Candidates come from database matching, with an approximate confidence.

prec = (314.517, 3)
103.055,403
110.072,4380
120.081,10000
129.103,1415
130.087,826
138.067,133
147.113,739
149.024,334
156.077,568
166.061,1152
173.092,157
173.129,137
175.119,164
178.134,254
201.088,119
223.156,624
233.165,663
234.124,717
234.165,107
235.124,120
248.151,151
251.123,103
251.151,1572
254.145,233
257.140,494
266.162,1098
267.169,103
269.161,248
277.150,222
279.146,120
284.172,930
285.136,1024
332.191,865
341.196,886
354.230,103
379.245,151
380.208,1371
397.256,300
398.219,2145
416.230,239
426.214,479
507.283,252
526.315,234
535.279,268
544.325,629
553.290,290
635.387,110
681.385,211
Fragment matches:
- 110.072: imm H
- 120.081: imm F
- 129.103: y1-18
- 130.087: y1-17
- 147.113: y1
- 223.156: internal-IH-28
- 233.165: a2
- 251.151: internal-IH
- 257.140: internal-HF-28
- 266.162: y2-18
- 284.172: y2
- 285.136: internal-HF
- 341.196: y5^2+
- 379.245: y3-18
- 380.208: b3-18
- 397.256: y3
- 398.219: b3
- 526.315: y4-18
- 535.279: internal-HFLH
- 544.325: y4
- 681.385: y5
Putative peptide: FIHFLHK (99%)
Modified residues: none; Theoretical neutral mass: 940.5283 Da; Bonds covered: 5 of 6; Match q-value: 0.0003; Precursor neutral mass: 940.529 Da

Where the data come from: Digestion: trypsin. The peptides were measured on Q Exactive.